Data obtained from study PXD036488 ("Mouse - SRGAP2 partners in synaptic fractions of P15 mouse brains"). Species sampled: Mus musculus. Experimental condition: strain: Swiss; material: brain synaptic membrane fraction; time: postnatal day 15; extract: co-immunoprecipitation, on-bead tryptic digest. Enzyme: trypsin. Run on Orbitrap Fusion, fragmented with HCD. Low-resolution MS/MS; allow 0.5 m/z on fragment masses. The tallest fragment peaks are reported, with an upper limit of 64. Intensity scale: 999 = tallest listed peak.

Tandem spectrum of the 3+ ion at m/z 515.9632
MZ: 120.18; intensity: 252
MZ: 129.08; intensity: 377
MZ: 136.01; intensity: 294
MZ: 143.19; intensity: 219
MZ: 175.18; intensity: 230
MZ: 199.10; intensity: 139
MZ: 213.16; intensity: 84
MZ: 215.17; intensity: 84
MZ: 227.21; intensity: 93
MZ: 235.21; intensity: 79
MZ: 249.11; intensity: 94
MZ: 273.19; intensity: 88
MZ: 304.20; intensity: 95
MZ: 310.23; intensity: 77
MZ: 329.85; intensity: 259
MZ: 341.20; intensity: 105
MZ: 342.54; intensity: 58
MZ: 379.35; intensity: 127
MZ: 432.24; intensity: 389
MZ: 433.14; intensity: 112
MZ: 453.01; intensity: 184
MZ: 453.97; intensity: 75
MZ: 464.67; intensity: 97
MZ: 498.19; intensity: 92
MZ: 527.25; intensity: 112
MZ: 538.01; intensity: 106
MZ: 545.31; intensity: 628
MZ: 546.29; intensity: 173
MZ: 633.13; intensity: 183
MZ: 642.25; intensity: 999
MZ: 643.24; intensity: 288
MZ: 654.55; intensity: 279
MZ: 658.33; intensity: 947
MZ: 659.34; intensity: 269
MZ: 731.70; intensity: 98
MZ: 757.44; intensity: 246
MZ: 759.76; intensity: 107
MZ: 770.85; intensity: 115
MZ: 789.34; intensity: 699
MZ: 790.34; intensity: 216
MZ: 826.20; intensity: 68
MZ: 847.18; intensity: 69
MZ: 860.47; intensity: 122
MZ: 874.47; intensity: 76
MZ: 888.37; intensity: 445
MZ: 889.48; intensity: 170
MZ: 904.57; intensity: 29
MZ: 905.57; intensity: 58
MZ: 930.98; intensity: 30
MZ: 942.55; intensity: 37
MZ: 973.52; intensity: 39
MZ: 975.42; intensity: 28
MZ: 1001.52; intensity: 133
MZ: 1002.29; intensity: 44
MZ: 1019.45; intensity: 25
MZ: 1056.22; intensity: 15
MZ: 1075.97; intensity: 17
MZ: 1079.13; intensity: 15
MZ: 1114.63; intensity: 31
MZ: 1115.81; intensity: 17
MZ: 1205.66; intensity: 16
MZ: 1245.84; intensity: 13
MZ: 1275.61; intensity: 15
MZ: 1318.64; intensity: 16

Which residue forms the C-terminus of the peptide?
R, arginine.

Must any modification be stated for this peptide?
Negative.

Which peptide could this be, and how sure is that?
RAIGEDFVLLKER
Posterior probability: 99%

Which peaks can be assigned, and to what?
y1 = 175.18, y2 = 304.20, y3 = 432.24, y4 = 545.31, y4^2 = 273.19, y5 = 658.33, y5^2 = 329.85, y6 = 757.44, y6^2 = 379.35, y7 = 904.57, y7^2 = 453.01, y8 = 1019.45, y10 = 1205.66, y11 = 1318.64, b3 = 341.20, b5 = 527.25, b6 = 642.25, b7 = 789.34, b8 = 888.37, b9 = 1001.52, b10 = 1114.63, a1 = 129.08, a9 = 973.52, imm F = 120.18, y3 13C = 433.14, y4 13C = 546.29, b6 13C = 643.24, y5 13C = 659.34, b7 13C = 790.34, b8 13C = 889.48, b10 13C = 1115.81